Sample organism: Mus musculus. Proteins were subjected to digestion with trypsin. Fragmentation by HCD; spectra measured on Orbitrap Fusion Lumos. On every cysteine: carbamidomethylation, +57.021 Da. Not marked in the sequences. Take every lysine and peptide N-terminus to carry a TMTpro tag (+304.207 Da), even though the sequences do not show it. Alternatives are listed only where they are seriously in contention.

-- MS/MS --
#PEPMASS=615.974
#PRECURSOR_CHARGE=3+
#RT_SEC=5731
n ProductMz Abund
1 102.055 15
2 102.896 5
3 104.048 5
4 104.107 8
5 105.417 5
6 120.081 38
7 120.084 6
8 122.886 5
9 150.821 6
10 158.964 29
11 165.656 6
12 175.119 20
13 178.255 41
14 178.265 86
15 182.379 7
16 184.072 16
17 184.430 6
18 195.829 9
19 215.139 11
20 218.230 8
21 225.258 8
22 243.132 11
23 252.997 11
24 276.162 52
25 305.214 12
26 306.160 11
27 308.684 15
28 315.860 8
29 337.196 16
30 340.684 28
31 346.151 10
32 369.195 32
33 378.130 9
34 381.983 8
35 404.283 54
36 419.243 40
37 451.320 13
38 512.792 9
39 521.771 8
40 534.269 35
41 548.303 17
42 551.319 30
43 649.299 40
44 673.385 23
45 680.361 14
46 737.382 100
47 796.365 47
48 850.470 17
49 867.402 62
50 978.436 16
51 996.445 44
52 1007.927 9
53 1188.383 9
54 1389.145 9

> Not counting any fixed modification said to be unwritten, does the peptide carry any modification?
Yes: oxidation on M2.

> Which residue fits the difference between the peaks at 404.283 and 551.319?
The spacing of 147.036 matches methionine (M) with oxidation, whose residue mass is 147.035.

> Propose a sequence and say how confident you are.
1. VM(+15.99)EGLEAFDDLMR [99%]

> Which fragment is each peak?
E immonium = 102.055 | F immonium = 120.081 | y1 = 175.119 | LE-CO internal = 215.139 | LE internal = 243.132 | tag ion = 305.214 | y2 = 306.160 | FDD internal = 378.130 | b1 = 404.283 | y3 = 419.243 | y4 = 534.269 | b2 = 551.319 | y5 = 649.299 | b4-CH4SO = 673.385 | b3 = 680.361 | b4 = 737.382 | y6 = 796.365 | b5 = 850.470 | y7 = 867.402 | y8-H2O = 978.436 | y8 = 996.445

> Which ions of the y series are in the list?
y1, y2, y3, y4, y5, y6, y7 and y8.

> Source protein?
Prostaglandin E synthase 2 (Ptges2, Q8BWM0), residues 342 to 354.